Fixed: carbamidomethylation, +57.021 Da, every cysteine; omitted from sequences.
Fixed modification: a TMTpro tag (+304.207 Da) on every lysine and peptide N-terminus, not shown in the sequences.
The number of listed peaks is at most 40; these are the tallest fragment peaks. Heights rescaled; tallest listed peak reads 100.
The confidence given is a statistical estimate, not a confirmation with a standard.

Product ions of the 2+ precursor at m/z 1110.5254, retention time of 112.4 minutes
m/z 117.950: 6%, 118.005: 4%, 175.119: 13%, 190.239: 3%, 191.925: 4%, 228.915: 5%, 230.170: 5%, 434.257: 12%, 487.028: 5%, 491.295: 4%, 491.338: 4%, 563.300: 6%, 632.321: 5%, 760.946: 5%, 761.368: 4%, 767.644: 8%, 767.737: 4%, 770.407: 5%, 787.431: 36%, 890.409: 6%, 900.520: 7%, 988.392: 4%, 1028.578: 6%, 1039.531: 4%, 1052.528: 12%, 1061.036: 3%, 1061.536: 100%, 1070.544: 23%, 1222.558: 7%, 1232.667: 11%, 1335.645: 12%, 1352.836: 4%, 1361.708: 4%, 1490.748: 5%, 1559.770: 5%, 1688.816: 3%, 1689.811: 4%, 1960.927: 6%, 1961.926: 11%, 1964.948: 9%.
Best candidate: EES(ph)EEGFQIPATITER, firm
Elemental formula: C86[13C]7H148N21[15N]2O37P
Monoisotopic mass: 2219.0320 Da
Labelled peaks:
mz,ion
175.119,y1
787.431,y7
900.520,y8
1028.578,y9
1232.667,y11
1361.708,y12
1490.748,y13
434.257,b1
563.300,b2
988.392,b5
770.407,y7-NH3
1559.770,y14-H3PO4
1688.816,y15-H3PO4
632.321,b3-H3PO4
761.368,b4-H3PO4
890.409,b5-H3PO4
1222.558,b8-H3PO4
1335.645,b9-H3PO4
1061.536,parent-H3PO4^2
1689.811,y15-H3PO4 iso1

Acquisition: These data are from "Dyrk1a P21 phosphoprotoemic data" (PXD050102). Sample origin: Mus musculus. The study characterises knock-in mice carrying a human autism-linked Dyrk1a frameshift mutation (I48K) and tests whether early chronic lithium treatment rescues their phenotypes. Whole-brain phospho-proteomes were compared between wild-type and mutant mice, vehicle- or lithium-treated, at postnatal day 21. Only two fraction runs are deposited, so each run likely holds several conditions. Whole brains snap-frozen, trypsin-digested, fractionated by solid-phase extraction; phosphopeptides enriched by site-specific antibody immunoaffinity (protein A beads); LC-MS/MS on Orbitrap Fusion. Recorded for this sample: material: whole brain; time: postnatal day 21; extract: phosphopeptide immunoaffinity enrichment. Protein digestion was performed with trypsin. Fragmentation was carried out by HCD, with Orbitrap Fusion as the instrument.